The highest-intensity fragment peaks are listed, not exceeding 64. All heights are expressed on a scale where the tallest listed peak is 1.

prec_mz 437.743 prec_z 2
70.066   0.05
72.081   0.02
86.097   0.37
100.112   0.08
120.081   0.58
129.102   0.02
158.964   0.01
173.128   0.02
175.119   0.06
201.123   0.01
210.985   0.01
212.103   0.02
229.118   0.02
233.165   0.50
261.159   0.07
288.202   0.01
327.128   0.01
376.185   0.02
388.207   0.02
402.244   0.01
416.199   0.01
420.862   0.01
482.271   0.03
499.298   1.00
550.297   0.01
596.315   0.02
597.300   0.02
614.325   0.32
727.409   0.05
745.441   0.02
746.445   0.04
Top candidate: FIDPNLR [99%]
PTMs: none
Calculated monoisotopic mass: 873.4709 Da
Share of listed intensity explained: 92%
Cleavages seen: 6 of 6
Identified fragments: 499.30 [y(4)], 120.08 [Imm-F], 233.17 [a(2)], 86.10 [Imm-L/I], 614.33 [y(5)], 261.16 [b(2)], 175.12 [y(1)], 727.41 [y(6)], 70.07 [Imm-P], 482.27 [y(4)-NH3], 596.32 [y(5)-H2O], 212.10 [int PN], 597.30 [y(5)-NH3], 376.19 [b(3)], 229.12 [int ID], 327.13 [int DPN], 402.24 [y(3)], 288.20 [y(2)], 201.12 [int ID-CO]

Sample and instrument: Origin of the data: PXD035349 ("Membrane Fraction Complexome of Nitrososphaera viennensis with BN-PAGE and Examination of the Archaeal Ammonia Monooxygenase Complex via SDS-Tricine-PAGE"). The analysed material came from Nitrososphaera viennensis EN76. Experimental condition: strain: EN76; material: membrane fraction; medium: freshwater medium with ammonium chloride and pyruvate; setting: continuous bioreactor culture; extract: n-dodecyl-beta-D-maltoside solubilised membrane proteins, gel bands. Enzyme: trypsin. Instrument | Q Exactive HF. Note that fragments of known charge are reported as if singly charged.